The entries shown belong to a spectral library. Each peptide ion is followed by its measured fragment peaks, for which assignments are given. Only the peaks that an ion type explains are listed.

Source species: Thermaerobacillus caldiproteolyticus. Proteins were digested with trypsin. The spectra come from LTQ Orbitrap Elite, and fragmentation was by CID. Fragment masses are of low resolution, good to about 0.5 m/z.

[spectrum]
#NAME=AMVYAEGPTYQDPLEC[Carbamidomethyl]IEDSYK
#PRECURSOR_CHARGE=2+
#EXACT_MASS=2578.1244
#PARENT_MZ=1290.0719
# mz,Relative intensity,assignment
512.25,11,y4
641.33,14,y5
665.39,10,b6
754.39,8,y6
897.48,9,y7-NH3
902.64,10,b9-H2O
914.44,39,y7
1043.53,20,y8
1065.58,13,b10-H2O
1083.63,15,b10
1139.64,32,y19^2+
1211.65,24,b11
1253.69,100,y10
1254.71,67,y10 isotope
1326.62,17,b12
1327.62,8,b12 isotope
1368.72,74,y11
1369.63,31,y11 isotope
1479.69,25,y12-NH3
1480.73,17,y12-NH3 isotope
1496.75,46,y12
1497.82,27,y12 isotope
1536.84,9,b14
1659.87,30,y13
1660.90,17,y13 isotope
1665.87,13,b15
1666.93,11,b15 isotope
1857.90,50,y15
1858.88,44,y15 isotope
1914.95,52,y16
1915.98,62,y16 isotope
Certainty: 99%

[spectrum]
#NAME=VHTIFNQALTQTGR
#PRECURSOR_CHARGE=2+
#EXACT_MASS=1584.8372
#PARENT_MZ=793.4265
# mz,Relative intensity,assignment
237.05,13,b2
320.06,9,b3-H2O
338.11,8,b3
562.26,20,y5
598.47,6,b5
675.40,16,y6
676.39,7,y6 isotope
694.52,6,b6-H2O
729.49,9,y7-NH3
743.96,15,y13^2+
746.46,15,y7
784.59,100,precursor-H2O^2+
840.43,6,b7
874.58,11,y8
911.65,8,b8
988.59,23,y9
989.73,11,y9 isotope
1024.59,19,b9
1025.57,7,b9 isotope
1135.62,38,y10
1136.61,16,y10 isotope
1248.67,27,y11
1249.83,17,y11 isotope
1331.74,16,y12-H2O
1332.76,17,y12-NH3
1349.89,39,y12
1350.76,26,y12 isotope
Certainty: 99%